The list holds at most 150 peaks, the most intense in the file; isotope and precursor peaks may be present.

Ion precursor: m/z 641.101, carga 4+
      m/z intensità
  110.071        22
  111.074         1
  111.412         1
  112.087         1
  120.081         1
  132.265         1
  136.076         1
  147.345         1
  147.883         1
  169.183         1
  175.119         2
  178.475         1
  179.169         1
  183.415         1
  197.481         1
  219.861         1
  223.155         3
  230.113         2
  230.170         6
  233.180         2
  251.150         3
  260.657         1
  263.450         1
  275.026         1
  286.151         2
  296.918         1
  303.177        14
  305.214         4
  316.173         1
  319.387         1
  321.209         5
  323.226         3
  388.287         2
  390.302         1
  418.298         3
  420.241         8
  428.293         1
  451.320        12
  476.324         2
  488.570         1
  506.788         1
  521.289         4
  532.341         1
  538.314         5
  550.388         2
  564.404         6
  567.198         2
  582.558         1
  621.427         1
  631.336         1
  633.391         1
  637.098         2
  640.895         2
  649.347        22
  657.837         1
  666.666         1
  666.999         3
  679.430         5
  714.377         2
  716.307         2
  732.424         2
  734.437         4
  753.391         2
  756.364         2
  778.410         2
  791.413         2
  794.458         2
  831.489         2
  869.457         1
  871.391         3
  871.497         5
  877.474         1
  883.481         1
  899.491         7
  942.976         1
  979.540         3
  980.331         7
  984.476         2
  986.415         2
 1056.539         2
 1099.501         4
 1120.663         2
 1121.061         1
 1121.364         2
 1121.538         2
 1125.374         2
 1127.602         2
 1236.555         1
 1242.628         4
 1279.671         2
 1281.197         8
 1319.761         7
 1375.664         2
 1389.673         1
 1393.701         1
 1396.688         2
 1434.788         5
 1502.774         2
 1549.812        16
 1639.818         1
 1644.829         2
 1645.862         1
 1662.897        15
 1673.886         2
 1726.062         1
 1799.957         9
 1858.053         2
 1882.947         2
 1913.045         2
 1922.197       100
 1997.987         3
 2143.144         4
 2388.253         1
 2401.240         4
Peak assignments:
451.320 → y1 +K[TMTpro]
564.404 → y2 +L
679.430 → y3 +D
794.458 → y4 +D
979.540 → y6 +GQ
1319.761 → y9 +ALR
1434.788 → y10 +D
1549.812 → y11 +D
1662.897 → y12 +L
1799.957 → y13 +H
1913.045 → y14 +L
420.241 → b1 +[TMTpro]-D
521.289 → b2 +T
649.347 → b3 +Q
899.491 → b5 +LH
506.788 → b6++ +L
1127.602 → b7 +D
1242.628 → b8 +D
1882.947 → b14
1997.987 → b15 +D
666.666 → b15+++
1645.862 → y12-NH3
631.336 → b3-H2O
871.497 → a5
1281.197 → parent++
110.071 → Imm-H
112.087 → Imm-R-NH3
305.214 → intact tag
111.074 → Imm-H isotope
666.999 → b15+++ isotope
Call: [TMTpro]-DTQLHLDDALRGQDDLK[TMTpro]
Probability correct: 0.99
Next best: none
Mods: a TMTpro tag on the N-terminus and a TMTpro tag on K17
Formula: C97[13C]14H183N27[15N]4O37
Share of listed intensity explained: 41%
Cleavages seen: 13 of 16
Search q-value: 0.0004
Protein: Myosin-4 (Myh4, Q5SX39)
Protein's organism: Mus musculus

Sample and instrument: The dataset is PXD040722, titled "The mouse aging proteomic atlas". The biological source of the sample is Mus musculus. Sample details: strain: C57BL/6J; genotype: wild type; mixed in run: ages 6, 15, 24 and 30 months. The digestion used trypsin. Acquired on Orbitrap Fusion Lumos.